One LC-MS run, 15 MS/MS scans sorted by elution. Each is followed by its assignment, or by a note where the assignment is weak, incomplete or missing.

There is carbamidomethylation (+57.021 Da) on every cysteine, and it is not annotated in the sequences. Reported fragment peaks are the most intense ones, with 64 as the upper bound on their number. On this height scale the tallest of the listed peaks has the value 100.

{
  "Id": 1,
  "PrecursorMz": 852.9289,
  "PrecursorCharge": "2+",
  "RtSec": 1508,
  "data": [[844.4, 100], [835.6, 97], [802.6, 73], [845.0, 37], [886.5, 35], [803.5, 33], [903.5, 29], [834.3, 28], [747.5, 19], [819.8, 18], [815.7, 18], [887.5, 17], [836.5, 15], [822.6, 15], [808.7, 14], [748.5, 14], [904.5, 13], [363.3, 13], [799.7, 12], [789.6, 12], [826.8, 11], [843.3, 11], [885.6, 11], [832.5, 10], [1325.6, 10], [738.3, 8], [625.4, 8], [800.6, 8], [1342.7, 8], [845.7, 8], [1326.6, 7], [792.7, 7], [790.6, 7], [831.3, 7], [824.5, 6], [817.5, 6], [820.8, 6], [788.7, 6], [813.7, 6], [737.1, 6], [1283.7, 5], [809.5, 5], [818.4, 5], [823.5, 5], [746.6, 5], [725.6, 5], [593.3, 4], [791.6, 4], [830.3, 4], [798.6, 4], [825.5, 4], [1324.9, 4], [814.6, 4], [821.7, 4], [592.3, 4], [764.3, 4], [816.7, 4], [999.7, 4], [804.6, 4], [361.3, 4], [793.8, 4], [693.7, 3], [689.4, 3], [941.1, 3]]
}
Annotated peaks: 363.3: y3 +TSR, 802.6: y8, 1283.7: y13, 788.7: b7, 903.5: b8 +D, 1342.7: b13, 885.6: b8-H2O, 886.5: b8-NH3, 999.7: b9-NH3, 1325.6: b13-NH3, 592.3: a5, 844.4: precursor-H2O++, 803.5: y8 13C, 887.5: b8-NH3 13C, 904.5: b8 13C, 1326.6: b13-NH3 13C
Best candidate: QHRPTPADLGPGDTSR
Reliability: 90%
Mods: none
Chemical formula: C70H113N25O25
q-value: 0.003
Source protein: Centrosomal protein of 170 kDa protein B (Cep170b, Q80U49)

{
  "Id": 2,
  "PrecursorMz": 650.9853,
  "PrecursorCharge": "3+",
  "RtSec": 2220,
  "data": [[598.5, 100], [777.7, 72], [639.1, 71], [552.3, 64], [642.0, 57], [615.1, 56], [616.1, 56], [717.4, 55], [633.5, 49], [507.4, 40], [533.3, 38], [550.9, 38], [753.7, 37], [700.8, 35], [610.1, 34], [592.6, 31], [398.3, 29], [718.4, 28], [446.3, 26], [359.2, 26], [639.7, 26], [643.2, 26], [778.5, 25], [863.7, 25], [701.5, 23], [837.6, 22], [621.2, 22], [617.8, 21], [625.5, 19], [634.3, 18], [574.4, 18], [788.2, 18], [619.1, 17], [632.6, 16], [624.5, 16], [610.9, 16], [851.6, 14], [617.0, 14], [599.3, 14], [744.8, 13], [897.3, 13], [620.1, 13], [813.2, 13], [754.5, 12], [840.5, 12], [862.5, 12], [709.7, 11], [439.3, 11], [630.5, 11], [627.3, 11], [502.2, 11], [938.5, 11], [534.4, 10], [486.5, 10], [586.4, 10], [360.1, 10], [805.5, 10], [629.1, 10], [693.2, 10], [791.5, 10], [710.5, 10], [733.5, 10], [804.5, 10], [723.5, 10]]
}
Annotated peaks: 533.3: y4, 717.4: y6 +PS, 507.4: y9++ +PAQ, 550.9: y10++ +S, 586.4: y11++ +A, 615.1: y12++ +G, 777.7: y15++ +PLD, 813.2: y16++ +A, 398.3: b5, 723.5: b8 +PLD, 938.5: b11 +GAS, 617.8: b14++ +PAQ, 534.4: y4 13C, 718.4: y6 13C
Best candidate: ASPAAPLDGASPAQPSCPTR
Reliability: 99%
Mods: only the fixed ones
Chemical formula: C81H131N25O29S
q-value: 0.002

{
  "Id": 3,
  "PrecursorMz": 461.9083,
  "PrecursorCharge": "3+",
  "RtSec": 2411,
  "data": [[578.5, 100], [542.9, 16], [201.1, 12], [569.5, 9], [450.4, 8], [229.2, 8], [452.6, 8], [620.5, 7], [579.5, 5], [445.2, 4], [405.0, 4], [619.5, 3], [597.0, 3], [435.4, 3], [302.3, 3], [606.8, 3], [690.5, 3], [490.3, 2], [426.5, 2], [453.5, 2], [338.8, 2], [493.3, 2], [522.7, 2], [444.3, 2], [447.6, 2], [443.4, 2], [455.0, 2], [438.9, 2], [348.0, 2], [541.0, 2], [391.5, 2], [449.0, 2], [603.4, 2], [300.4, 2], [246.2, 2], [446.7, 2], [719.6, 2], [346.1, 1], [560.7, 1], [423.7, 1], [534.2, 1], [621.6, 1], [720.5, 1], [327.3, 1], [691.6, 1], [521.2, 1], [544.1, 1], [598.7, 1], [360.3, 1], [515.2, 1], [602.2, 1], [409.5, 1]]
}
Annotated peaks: 490.3: y4, 302.3: y5++ +L, 690.5: y6 +S, 493.3: y9++ +HSA, 542.9: y10++ +V, 578.5: y11++ +A, 619.5: b12++, 338.8: b7-H2O++, 201.1: a2, 569.5: y11-H2O++ or b11++, 691.6: y6 13C
Best candidate: DLAVHSASLEDVK
Reliability: 99%
Mods: none
Chemical formula: C59H98N16O22
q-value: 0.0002
Source protein: Tuberin (Tsc2, Q61037)

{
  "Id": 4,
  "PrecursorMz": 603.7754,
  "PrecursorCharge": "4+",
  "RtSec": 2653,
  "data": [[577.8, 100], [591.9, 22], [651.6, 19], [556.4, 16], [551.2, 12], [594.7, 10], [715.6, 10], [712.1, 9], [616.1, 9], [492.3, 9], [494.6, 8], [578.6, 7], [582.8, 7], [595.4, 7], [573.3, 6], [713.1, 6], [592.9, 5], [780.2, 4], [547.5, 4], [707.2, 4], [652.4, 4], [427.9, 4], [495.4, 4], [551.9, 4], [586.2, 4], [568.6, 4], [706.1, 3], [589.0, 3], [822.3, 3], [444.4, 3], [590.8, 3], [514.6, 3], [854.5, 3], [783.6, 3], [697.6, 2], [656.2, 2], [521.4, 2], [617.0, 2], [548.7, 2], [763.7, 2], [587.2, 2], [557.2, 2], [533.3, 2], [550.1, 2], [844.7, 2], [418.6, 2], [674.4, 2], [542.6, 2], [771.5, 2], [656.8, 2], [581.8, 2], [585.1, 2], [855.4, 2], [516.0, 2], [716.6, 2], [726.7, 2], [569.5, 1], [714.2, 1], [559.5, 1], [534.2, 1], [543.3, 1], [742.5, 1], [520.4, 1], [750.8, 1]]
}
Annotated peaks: 551.2: y9++, 616.1: y10++ +E, 651.6: y11++ +A, 715.6: y12++ +Q, 854.5: b7, 492.3: b8++ +E, 556.4: b9++ +Q, 591.9: b10++ +A, 855.4: b7 13C
Best candidate: HHSDFTEEQAELTPHSYLDR
Reliability: 90%
Mods: none
Chemical formula: C104H150N30O37
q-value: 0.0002
Source protein: Ras association (RalGDS/AF-6) and pleckstrin homology domains 1 (Raph1, G5E867)

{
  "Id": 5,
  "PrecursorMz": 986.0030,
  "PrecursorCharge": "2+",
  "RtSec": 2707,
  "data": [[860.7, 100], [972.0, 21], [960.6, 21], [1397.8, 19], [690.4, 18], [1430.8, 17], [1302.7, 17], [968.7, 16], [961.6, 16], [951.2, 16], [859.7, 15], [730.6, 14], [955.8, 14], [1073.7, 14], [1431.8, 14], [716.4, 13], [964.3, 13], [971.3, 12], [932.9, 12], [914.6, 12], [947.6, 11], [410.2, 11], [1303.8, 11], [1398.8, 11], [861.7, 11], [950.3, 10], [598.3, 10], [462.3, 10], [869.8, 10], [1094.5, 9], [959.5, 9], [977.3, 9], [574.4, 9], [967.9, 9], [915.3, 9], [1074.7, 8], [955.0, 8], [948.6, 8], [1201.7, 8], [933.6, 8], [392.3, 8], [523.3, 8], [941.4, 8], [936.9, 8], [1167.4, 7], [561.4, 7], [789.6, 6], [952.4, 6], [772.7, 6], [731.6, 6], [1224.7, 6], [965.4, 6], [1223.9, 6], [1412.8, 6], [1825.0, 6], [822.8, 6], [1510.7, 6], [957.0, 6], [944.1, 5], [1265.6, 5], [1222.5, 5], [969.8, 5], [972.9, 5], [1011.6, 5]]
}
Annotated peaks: 574.4: y5, 730.6: y6 +R, 859.7: y7 +E, 960.6: y8 +T, 1073.7: y9 +L, 1201.7: y10 +Q, 1302.7: y11 +T, 1430.8: y13 +GA, 772.7: y14++ +L, 598.3: b6, 1011.6: b10, 1397.8: b13 +TER, 1825.0: b17, 1412.8: y13-H2O, 410.2: b4-H2O, 523.3: b5-H2O, 1094.5: b11-H2O, 1224.7: b12-NH3, 977.3: precursor-H2O++, 731.6: y6 13C, 961.6: y8 13C, 1074.7: y9 13C, 1303.8: y11 13C, 1398.8: b13 13C, 1431.8: y13 13C
Best candidate: (pyro)-QNTTLGATQLTERPACVK
Reliability: 99%
Mods: cyclisation to pyroglutamate on the N-terminus
Chemical formula: C82H139N25O29S
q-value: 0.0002
Source protein: Phosphatidylinositol 4-kinase alpha (Pi4ka, E9Q3L2)

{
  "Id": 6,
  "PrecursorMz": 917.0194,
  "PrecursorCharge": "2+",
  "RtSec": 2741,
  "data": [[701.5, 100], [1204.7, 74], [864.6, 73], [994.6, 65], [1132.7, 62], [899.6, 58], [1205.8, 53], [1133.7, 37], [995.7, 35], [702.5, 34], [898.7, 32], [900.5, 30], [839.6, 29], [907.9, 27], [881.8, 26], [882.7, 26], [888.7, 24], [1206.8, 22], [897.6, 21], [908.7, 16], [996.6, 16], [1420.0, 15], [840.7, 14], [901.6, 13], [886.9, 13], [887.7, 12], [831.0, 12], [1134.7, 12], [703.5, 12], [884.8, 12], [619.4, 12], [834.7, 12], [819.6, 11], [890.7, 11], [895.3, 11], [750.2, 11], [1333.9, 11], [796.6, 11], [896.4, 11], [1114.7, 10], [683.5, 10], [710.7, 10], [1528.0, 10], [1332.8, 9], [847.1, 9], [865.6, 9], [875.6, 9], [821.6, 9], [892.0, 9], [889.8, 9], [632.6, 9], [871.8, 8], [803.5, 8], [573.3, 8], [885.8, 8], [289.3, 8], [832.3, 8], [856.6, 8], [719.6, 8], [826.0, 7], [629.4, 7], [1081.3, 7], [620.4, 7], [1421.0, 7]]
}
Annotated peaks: 701.5: y6, 897.6: y8 +PV, 994.6: y9 +P, 1204.7: y11 +PL, 1332.8: y12 +K, 1420.0: y13 +S, 710.7: y13++, 831.0: y16++ +AGI, 881.8: y17++ +T, 629.4: b7, 839.6: b9 +PL, 1132.7: b12 +PPV, 289.3: y2-H2O, 683.5: y6-H2O, 821.6: b9-H2O, 1114.7: b12-H2O, 907.9: precursor-H2O++, 702.5: y6 13C, 840.7: b9 13C, 995.7: y9 13C, 1133.7: b12 13C, 1205.8: y11 13C, 1421.0: y13 13C
Best candidate: ATAGISKPLPPVPPSICK
Reliability: 90%
Mods: only the fixed ones
Chemical formula: C83H141N21O23S
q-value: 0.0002
Source protein: MAP kinase-activating death domain protein (Madd, Q80U28)

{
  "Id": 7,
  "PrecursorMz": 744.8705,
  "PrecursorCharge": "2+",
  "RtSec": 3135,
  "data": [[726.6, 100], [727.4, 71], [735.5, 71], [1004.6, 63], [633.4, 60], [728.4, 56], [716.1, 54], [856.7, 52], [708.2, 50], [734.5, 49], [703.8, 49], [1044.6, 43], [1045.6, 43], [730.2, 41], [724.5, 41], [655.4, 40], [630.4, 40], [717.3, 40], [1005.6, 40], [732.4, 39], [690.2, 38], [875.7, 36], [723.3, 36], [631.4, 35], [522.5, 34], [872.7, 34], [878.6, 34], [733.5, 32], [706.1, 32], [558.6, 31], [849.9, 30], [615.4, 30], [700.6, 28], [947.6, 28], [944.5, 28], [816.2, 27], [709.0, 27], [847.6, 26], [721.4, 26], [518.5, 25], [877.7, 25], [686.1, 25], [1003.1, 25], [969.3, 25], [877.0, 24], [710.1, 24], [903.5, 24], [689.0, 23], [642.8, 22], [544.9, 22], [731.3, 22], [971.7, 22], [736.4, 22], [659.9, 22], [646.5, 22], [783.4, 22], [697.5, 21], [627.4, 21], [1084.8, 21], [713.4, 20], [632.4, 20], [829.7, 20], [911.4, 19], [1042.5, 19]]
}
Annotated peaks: 518.5: y5, 633.4: y6 +D, 875.7: y8 +EI, 1004.6: y9 +E, 856.7: b7, 971.7: b8 +D, 1084.8: b9 +I, 1005.6: y9 13C
Best candidate: LEELEEIDISGNK
Reliability: 90%
Mods: none
Chemical formula: C63H105N15O26
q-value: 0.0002
Source protein: PH domain leucine-rich repeat-containing protein phosphatase 1 (Phlpp1, Q8CHE4)

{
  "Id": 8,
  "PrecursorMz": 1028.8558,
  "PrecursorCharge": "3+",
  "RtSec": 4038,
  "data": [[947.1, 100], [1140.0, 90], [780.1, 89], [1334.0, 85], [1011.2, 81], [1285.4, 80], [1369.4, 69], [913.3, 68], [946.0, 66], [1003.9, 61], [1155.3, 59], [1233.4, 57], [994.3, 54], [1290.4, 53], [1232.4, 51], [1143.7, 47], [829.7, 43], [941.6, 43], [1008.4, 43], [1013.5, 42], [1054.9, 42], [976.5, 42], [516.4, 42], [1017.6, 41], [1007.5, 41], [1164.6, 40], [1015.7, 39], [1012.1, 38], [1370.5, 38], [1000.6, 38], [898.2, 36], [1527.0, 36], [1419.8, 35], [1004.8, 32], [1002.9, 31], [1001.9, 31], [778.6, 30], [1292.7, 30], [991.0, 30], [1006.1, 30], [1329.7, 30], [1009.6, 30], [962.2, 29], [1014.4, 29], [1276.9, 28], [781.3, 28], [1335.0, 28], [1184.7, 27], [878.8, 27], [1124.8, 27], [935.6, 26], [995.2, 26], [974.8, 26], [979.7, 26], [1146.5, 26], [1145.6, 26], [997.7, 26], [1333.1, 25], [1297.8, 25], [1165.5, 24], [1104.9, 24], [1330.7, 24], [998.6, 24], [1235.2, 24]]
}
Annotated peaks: 516.4: y5, 778.6: y7 +YV, 1164.6: y11, 1292.7: y12 +Q, 780.1: y14++ +HE, 829.7: y15++ +V, 878.8: y16++ +V, 935.6: y17++ +L, 1003.9: y18++ +H, 1054.9: y19++ +T, 1140.0: y21++ +GL, 1232.4: y22++ +W, 1290.4: y23++ +D, 1334.0: y24++ +S, 1369.4: y25++ +A, 913.3: y25+++, 1527.0: b14, 1104.9: b20++, 1285.4: b23++ +VYV, 1146.5: y11-H2O, 1165.5: y11 13C
Best candidate: TFVASDWGLTHLVVHEQTGEVYVGAVNR
Reliability: 99%
Mods: none
Chemical formula: C139H210N38O42
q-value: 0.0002
Source protein: Plexin-A1 (Plxna1, P70206)

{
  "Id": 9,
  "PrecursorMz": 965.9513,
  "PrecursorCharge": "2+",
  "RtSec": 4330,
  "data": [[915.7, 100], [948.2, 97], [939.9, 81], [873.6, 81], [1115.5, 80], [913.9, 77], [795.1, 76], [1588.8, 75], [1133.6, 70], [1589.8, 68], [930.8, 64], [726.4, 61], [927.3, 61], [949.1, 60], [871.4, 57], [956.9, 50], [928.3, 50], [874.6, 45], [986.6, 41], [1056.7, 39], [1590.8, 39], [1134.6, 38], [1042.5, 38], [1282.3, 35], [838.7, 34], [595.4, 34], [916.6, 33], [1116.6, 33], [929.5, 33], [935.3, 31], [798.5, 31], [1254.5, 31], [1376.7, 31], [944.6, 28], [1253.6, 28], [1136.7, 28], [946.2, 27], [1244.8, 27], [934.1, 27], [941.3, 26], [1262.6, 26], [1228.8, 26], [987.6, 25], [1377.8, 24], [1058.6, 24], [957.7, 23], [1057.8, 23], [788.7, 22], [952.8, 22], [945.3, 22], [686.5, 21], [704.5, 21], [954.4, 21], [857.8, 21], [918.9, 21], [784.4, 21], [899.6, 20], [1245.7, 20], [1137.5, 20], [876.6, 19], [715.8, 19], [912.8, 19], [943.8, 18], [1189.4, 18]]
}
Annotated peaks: 595.4: y5, 726.4: y6 +M, 873.6: y7 +F, 986.6: y8 +L, 1133.6: y9 +F, 1262.6: y10 +E, 1376.7: y11 +N, 1588.8: y13 +PD, 795.1: y13++, 838.7: y14++ +S, 915.7: y16++ +PG, 945.3: b9, 1058.6: b10 +L, 956.9: precursor-H2O++, 874.6: y7 13C, 987.6: y8 13C, 1134.6: y9 13C, 1377.8: y11 13C, 1589.8: y13 13C
Best candidate: TPGSPDNEFLFMYSVAR
Reliability: 99%
Mods: none
Chemical formula: C87H127N21O27S
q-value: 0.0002
Source protein: E3 ubiquitin-protein ligase UBR3 (Ubr3, Q5U430)

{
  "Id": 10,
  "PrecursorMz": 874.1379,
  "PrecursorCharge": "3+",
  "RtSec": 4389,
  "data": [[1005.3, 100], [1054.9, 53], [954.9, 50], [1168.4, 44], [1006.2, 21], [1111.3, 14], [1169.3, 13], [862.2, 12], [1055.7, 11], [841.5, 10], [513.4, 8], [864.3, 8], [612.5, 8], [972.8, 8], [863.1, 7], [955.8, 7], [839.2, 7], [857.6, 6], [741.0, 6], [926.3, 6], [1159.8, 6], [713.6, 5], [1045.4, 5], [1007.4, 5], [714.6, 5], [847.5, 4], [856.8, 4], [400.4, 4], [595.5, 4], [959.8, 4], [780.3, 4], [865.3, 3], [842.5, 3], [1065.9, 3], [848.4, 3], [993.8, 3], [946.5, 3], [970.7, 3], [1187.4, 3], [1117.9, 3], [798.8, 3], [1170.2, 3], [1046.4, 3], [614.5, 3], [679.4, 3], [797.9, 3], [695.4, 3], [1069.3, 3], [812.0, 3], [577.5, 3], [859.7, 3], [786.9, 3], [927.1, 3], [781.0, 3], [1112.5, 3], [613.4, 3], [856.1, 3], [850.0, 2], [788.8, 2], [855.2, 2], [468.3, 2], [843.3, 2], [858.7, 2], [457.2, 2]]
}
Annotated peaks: 993.8: y9, 862.2: y16++, 926.3: y17++ +Q, 954.9: y18++ +G, 1005.3: y19++ +T, 1054.9: y20++ +V, 1111.3: y21++ +L, 1168.4: y22++ +N, 841.5: y23+++ +W, 400.4: b3 +VWN, 513.4: b4 +L, 612.5: b5 +V, 713.6: b6 +T, 613.4: b5 13C
Best candidate: VWNLVTGQEIMSLGVHPNNVVSVK
Reliability: 99%
Mods: none
Chemical formula: C117H190N32O34S
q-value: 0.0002
Source protein: Kinesin-like protein KIF21A (Kif21a, Q9QXL2)

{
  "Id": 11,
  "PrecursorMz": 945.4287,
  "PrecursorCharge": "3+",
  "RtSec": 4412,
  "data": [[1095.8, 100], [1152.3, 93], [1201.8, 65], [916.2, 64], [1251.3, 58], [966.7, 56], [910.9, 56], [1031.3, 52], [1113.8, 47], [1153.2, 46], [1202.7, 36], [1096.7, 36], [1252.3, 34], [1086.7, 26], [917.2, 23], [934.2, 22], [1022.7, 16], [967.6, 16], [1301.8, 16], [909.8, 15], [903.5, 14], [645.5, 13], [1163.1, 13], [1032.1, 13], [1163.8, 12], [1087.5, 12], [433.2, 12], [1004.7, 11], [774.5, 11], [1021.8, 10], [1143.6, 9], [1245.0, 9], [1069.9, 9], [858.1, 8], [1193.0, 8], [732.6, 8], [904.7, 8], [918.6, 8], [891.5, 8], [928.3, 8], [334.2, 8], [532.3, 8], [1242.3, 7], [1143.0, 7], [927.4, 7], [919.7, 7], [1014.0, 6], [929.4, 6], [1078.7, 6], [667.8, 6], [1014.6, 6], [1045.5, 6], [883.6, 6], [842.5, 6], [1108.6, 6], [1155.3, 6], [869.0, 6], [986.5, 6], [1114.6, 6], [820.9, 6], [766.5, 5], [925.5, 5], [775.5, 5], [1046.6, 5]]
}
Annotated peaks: 916.2: y15++, 966.7: y16++ +T, 1031.3: y17++ +E, 1095.8: y18++ +E, 1152.3: y19++ +L, 1201.8: y20++ +V, 1251.3: y21++ +V, 883.6: y22+++ +F, 334.2: b2 +WF, 433.2: b3 +V, 532.3: b4 +V, 645.5: b5 +L, 903.5: b7 +EE, 1004.7: b8 +T, 1014.0: b17++, 1086.7: y18-H2O++, 1143.0: y19-H2O++, 986.5: b8-H2O, 774.5: y13++ or b6, 904.7: b7 13C
Best candidate: WFVVLEETPWDATSHIDNM(ox)ENER
Reliability: 90%
Mods: oxidation on M19
Chemical formula: C125H180N32O42S
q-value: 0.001
Source protein: Rho GTPase-activating protein 35 (Arhgap35, Q91YM2)

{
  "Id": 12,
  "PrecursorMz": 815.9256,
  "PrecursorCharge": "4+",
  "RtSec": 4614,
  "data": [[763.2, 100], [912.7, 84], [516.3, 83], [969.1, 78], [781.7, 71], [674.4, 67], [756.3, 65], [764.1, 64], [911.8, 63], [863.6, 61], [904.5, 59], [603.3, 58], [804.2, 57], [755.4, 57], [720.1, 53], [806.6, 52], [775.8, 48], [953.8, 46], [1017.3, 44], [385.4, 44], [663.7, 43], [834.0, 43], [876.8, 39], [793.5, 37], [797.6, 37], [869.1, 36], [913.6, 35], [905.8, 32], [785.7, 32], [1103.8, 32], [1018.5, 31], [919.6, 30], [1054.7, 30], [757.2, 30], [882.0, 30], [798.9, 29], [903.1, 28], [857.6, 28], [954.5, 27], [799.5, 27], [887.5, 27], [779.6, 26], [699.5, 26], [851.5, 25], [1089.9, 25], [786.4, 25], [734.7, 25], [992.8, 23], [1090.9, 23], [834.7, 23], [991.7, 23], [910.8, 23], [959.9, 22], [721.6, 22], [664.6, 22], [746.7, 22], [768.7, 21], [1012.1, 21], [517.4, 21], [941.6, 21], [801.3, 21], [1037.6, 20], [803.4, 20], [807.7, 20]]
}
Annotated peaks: 516.3: y5, 603.3: y6 +S, 674.4: y7 +A, 876.8: y17++, 1089.9: y21++, 385.4: b4, 755.4: b8, 869.1: b17++, 903.1: y18-H2O++, 517.4: y5 13C
Best candidate: TVAIPSGESQINQIALNPTGTFLYAASGNAVR
Reliability: 90%
Mods: none
Chemical formula: C143H230N40O47
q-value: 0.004
Source protein: Kinesin-like protein KIF21A (Kif21a, Q9QXL2)

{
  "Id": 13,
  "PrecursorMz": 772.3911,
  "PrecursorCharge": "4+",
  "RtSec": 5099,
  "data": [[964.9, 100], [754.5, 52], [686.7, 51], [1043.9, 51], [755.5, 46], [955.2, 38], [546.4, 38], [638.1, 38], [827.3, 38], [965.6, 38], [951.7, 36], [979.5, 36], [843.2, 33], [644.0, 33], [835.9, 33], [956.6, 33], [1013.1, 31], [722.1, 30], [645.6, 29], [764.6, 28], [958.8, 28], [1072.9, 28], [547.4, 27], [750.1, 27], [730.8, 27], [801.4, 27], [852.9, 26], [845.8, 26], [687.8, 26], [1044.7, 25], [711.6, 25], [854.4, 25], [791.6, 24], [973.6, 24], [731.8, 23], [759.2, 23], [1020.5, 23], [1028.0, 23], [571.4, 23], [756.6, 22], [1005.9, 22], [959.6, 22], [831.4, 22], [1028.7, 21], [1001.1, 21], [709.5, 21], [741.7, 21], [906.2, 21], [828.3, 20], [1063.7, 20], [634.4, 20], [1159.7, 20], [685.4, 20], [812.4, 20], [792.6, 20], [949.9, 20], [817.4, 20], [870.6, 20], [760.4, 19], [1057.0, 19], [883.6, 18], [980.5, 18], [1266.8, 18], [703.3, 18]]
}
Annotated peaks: 546.4: y4, 964.9: y17++, 1043.9: y19++ +SA, 791.6: b6, 1159.7: b10, 750.1: b13++ +PEL, 1028.0: b18++
Best candidate: LITWYNPLSAPELELDQAGENSVANWR
Reliability: 60%

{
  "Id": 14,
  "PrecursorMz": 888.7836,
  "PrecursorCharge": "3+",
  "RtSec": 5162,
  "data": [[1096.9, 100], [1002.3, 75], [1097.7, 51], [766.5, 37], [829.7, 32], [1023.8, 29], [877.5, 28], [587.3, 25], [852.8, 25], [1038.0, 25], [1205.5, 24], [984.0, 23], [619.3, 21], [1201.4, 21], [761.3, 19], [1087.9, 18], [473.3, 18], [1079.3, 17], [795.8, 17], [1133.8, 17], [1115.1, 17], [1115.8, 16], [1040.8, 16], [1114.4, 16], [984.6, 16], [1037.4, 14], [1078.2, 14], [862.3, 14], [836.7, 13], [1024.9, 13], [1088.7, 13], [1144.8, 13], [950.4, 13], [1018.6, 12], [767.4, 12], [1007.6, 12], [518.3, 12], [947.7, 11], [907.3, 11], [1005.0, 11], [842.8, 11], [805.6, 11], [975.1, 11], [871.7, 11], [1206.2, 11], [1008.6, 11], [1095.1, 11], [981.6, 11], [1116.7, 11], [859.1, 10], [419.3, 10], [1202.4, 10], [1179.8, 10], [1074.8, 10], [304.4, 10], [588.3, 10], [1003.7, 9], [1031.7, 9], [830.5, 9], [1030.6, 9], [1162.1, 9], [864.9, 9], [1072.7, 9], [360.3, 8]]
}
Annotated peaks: 304.4: y2 +ER, 419.3: y3 +D, 518.3: y4 +V, 619.3: y5 +T, 766.5: y6 +F, 1007.6: y8 +LQ, 761.3: y13++, 842.8: y14++ +Y, 1096.9: y19++, 360.3: b3 +DFP, 473.3: b4 +I, 981.6: b9, 829.7: b15++, 1023.8: b18++ +LQF, 767.4: y6 13C
Best candidate: DFPIPSPNLYSQLNALQFTVDER
Reliability: 99%
Mods: none
Chemical formula: C121H182N30O38
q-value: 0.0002
Source protein: Bridge-like lipid transfer protein family member 3B (Bltp3b, A2RSJ4)

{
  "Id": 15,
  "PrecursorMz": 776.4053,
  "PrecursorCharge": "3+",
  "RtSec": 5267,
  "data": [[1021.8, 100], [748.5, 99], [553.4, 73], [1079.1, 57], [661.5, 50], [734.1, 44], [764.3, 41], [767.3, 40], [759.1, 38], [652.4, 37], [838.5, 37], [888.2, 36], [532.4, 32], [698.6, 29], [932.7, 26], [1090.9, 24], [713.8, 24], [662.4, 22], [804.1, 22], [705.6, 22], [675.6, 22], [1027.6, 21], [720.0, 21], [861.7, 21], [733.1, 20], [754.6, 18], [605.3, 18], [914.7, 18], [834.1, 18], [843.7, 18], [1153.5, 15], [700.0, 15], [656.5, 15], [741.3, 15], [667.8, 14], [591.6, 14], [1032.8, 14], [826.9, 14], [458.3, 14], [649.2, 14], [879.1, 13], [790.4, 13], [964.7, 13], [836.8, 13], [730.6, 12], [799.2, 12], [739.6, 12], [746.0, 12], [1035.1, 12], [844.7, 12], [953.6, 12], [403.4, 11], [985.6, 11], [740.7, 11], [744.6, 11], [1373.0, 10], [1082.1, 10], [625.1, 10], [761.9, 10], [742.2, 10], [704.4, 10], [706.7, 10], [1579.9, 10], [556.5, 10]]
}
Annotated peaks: 403.4: y3 +QQK, 532.4: y4 +E, 661.5: y5 +E, 748.5: y6 +S, 861.7: y7 +L, 932.7: y8 +A, 744.6: y13++, 838.5: y15++ +ST, 888.2: y16++ +V, 1021.8: y19++ +PAV, 1079.1: y20++ +D, 553.4: b6, 652.4: b7 +V, 739.6: b8 +S, 953.6: b10 +TL, 698.6: b14++, 734.1: b15++ +A, 1579.9: b16 +L, 790.4: b16++, 834.1: b17++ +S, 879.1: y16-H2O++, 625.1: b13-H2O++, 1082.1: b21-H2O++, 662.4: y5 13C
Best candidate: GLDPAVVSTLEALEALSEEQQK
Reliability: 99%
Mods: none
Chemical formula: C100H167N25O38
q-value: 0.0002
Source protein: FERM and PDZ domain-containing protein 4 (Frmpd4, A2AFR3)

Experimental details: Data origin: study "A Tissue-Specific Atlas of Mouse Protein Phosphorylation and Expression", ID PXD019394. The material is from Mus musculus. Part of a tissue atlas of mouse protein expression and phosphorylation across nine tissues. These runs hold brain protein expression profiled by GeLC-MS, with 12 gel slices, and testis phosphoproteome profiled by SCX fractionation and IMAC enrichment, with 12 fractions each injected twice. Recorded for this sample: run type: fraction series; material: brain; extract: whole proteome, in-gel tryptic digest; fraction: 3. Peptides were generated by digestion with trypsin. Measured on LTQ Orbitrap (CID). Fragments were measured at unit resolution, so match them within 0.5 m/z.